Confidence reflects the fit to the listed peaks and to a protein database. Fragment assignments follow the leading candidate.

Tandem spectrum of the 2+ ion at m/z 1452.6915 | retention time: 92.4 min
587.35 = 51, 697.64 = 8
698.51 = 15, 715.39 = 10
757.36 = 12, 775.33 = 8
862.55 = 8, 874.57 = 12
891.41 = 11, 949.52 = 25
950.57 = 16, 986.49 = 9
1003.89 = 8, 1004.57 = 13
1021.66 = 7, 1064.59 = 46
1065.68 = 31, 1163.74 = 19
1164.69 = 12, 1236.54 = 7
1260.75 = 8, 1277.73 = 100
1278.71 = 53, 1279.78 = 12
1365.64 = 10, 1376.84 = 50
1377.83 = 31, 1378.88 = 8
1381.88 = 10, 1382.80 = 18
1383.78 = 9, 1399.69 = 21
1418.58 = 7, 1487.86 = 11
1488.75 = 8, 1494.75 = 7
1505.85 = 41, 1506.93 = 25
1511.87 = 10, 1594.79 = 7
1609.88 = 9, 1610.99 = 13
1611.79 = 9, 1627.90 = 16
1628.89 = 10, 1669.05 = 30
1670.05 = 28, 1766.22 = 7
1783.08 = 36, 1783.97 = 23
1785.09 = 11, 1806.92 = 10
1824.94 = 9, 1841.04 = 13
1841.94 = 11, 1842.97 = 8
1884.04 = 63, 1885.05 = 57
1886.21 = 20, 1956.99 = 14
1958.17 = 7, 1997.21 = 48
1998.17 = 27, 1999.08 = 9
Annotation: 587.35 is y5 | 697.64 is y6-18 | 698.51 is y6-17 | 715.39 is y6 | 862.55 is y7 | 891.41 is b8-17 | 949.52 is y8 | 950.57 is y8 isotope | 1004.57 is b9-17 | 1021.66 is b9 | 1064.59 is y9 | 1065.68 is y9 isotope | 1163.74 is y10 | 1164.69 is y10 isotope | 1236.54 is b11 | 1260.75 is y11-17 | 1277.73 is y11 | 1278.71 is y11 isotope | 1376.84 is y12 | 1377.83 is y12 isotope | 1381.88 is b12-18 | 1382.80 is b12-17 | 1383.78 is b12-17 isotope | 1399.69 is b12 | 1487.86 is y13-18 | 1505.85 is y13 | 1506.93 is y13 isotope | 1511.87 is b13-17 | 1609.88 is b14-18 | 1627.90 is b14 | 1628.89 is b14 isotope | 1669.05 is y14 | 1670.05 is y14 isotope | 1783.08 is y15 | 1783.97 is y15 isotope | 1841.04 is b16 | 1841.94 is b16 isotope | 1884.04 is y16 | 1885.05 is y16 isotope | 1997.21 is y17 | 1998.17 is y17 isotope
Proposed sequence: VMNNTNAYLTNYEVNVDSFQPLETK - 0.99
Matched intensity: 82% | Taxon: Mesomycoplasma hyopneumoniae | Observed mass: 2903.368 Da

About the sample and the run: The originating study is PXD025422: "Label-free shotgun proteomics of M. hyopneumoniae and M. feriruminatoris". The study's record names Mesomycoplasma hyopneumoniae 232 and Mycoplasma feriruminatoris. Sample conditions: strain: 232; material: cells; medium: Hayflick medium without glucose with 0.5% sodium pyruvate; time: 48 h growth. Proteins were cut into peptides with trypsin. Acquired on LTQ Orbitrap Velos with CID. MS2 resolution: low (0.5 m/z tolerance).